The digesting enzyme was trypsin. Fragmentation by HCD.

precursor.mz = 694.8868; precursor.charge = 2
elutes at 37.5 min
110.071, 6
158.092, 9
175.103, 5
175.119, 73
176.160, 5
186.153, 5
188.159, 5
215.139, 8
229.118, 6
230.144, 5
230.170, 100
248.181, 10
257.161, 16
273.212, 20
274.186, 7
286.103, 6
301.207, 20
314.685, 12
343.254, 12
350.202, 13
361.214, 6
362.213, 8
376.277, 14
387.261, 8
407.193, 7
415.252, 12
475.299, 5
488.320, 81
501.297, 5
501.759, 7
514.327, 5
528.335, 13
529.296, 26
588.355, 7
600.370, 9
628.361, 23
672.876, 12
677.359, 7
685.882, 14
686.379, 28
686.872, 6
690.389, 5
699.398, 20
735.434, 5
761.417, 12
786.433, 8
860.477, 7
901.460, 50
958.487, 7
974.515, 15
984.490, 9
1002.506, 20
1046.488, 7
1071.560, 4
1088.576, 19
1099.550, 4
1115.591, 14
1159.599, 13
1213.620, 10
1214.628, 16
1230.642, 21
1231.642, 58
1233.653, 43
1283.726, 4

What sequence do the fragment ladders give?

Precursor m/z = 694.8868, charge = 2+, neutral mass = 1387.759 Da.

Here is the y series, read from the C-terminus and starting from water plus a proton (19.018):
y1 175.119: +156.101 = R
y2 274.186: +99.067 = V
y4 488.320: +214.134 = perhaps L/I + T (order unknown)
y6 690.389: +202.069 = perhaps A + M, or D + S (order unknown)
y7 761.417: +71.028 = A
y8 860.477: +99.060 = V
y9 974.515: +114.038 = N
y10 1088.576: +114.061 = N
From the last y ion to the intact peptide (MH+): 300.19 = A with the terminal +229.16

b series | from N-terminus | start H+ (1.007):
b1 301.207: +300.200 = A with the terminal +229.16
b2 415.252: +114.045 = N
b3 529.296: +114.044 = N
b4 628.361: +99.065 = V
b5 699.398: +71.037 = A
b6 786.433: +87.035 = S
b7 901.460: +115.027 = D
b8 1002.506: +101.046 = T
b9 1115.591: +113.085 = L/I
Interval from the last b ion to the full peptide (MH+ less H2O): 255.16 = perhaps R + V (order unknown)

The matched sequence, [TMT6plex]-ANNVASDTLVR, has a theoretical mass of 1387.762 Da. Caveat: nothing in these steps tells L from I.

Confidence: 0.99
Annotation:
158.092	y1-17
175.119	y1
215.139	int TL
230.170	tag ion
257.161	y2-17
273.212	a1
274.186	y2
301.207	b1
387.261	a2
415.252	b2
488.320	y4
501.297	a3
529.296	b3
600.370	a4
628.361	b4
685.882	prec-18^2
686.379	prec-17^2
690.389	y6
699.398	b5
761.417	y7
786.433	b6
860.477	y8
901.460	b7
974.515	y9
984.490	b8-18
1002.506	b8
1088.576	y10
1115.591	b9